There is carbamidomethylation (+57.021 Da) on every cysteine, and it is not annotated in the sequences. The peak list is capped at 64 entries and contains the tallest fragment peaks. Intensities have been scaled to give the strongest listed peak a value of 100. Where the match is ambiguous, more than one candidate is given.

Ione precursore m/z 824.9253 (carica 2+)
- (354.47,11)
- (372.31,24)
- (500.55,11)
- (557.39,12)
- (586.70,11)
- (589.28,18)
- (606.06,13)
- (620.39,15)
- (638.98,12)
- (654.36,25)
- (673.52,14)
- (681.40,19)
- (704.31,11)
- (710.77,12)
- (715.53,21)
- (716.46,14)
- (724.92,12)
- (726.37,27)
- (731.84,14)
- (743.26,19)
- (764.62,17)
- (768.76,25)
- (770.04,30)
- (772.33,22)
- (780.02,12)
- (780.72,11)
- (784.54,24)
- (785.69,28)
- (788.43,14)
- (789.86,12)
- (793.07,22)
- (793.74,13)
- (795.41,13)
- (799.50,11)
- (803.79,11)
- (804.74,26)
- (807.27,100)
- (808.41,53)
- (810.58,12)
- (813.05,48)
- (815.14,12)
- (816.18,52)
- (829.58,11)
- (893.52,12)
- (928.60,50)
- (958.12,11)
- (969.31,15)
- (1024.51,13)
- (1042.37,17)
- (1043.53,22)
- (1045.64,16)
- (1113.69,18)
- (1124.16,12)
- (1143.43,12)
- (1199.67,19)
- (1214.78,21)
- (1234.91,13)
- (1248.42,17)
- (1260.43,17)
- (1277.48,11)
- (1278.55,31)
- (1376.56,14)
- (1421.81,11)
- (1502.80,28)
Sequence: SLSFTANVNGANTPQK [99%]
Mods: none; Chemical formula: C70H113N21O25; Mass error: +8.7 ppm; Intensity explained: 22%; Cleavages seen: 9 of 15; Protein match: Glyoxal oxidase (M408DRAFT_283529, A0A0C2W837); Protein's organism: Serendipita vermifera; Precursor neutral mass: 1647.836 Da; Order not fixed by the main ion series: S1-L2, A6-N7, G10-T13, P14-Q15
Matched peaks: 816.18 [p-H2O²⁺], 928.60 [y9], 1502.80 [b15], 372.31 [y3], 1214.78 [y12], 715.53 [y7], 681.40 [y13²⁺], 1113.69 [y11], 1045.64 [b11-NH3], 557.39 [y11²⁺], 724.92 [y14²⁺], 829.58 [y8]

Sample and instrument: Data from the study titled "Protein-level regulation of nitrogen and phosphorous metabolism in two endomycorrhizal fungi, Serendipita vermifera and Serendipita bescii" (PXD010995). The sample material stems from Serendipita vermifera MAFF 305830. Enzyme: trypsin. Fragments were measured at unit resolution, so match them within 0.5 m/z.